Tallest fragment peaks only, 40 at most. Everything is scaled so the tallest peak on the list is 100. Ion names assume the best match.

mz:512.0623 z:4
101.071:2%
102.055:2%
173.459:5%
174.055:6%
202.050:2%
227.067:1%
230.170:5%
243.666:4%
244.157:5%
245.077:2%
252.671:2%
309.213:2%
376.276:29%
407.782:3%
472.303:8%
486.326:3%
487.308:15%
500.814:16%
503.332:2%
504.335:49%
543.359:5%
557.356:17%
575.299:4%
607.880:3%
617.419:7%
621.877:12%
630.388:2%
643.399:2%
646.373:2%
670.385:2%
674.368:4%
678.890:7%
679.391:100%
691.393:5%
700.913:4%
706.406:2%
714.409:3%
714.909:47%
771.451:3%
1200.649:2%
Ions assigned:
- 376.276: y1+ +K(tmt)
- 504.335: y2+ +Q
- 252.671: y2++
- 617.419: y3+ +L
- 309.213: y3++
- 407.782: b3++ +(tmt)-NK(tmt)L
- 472.303: b4++ +E
- 500.814: b5++ +G
- 557.356: b6++ +L
- 621.877: b7++ +E
- 679.391: b8++ +D
- 714.909: b9++ +A
- 771.451: b10++ +L
- 486.326: y2-H2O+
- 487.308: y2-NH3+
- 244.157: y2-NH3++
- 670.385: b8-H2O++
- 227.067: internal ED-H2O
- 245.077: internal ED
- 101.071: imm. Q
- 102.055: imm. E
- 230.170: intact tag
Interpretation: (tmt)-NK(tmt)LEGLEDALQK(tmt)
Probability: 0.99
Modified residues: a TMT 6/10/11-plex tag on the N-terminus, a TMT 6/10/11-plex tag on K2 and a TMT 6/10/11-plex tag on K12 | Elemental formula: C82[13C]12H160N19[15N]3O27 | Precursor error: +3.1 ppm | Matched intensity: 84% | Precursor neutral mass: 2044.220 Da

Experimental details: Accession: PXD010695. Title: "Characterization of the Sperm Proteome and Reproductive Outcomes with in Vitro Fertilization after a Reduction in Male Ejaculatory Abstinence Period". The origin of the sample is Homo sapiens. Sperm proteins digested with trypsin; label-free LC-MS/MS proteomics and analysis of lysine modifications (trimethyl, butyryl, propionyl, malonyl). Conditions of this sample: material: sperm from semen; clinical group: normal. Proteolysis: trypsin. Measured on Orbitrap Fusion (HCD).